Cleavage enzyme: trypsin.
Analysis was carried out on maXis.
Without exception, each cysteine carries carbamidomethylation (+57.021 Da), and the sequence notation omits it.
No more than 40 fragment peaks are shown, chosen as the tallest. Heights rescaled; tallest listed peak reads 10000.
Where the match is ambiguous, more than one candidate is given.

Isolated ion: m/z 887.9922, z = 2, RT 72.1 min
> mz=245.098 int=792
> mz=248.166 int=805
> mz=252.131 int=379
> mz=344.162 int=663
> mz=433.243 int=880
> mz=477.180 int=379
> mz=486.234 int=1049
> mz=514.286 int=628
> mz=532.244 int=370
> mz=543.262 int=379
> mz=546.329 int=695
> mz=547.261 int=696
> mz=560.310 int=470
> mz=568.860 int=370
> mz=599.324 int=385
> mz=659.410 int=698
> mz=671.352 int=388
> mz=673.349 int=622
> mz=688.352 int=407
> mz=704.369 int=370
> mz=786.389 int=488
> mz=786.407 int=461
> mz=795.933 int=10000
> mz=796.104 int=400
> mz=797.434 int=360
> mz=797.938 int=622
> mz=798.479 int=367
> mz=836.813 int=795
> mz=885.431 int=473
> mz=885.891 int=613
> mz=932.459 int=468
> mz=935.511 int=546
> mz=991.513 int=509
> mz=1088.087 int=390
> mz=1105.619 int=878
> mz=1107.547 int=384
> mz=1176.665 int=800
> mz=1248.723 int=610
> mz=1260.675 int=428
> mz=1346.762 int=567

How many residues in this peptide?
It has 17 residues.

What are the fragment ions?
433.243 y4, 546.329 y5 +L, 659.410 y6 +L, 935.511 y8 +EF, 1105.619 y10 +GL, 1176.665 y11 +A, 1346.762 y13 +VA, 795.933 y15++ +PM[+15.9949], 599.324 b6, 245.098 internal PM[+15.9949], 344.162 internal PM[+15.9949]V, 543.262 internal PM[+15.9949]VAAG

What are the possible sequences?
LAPM[+15.9949]VAAGLEFLLNATK (secure)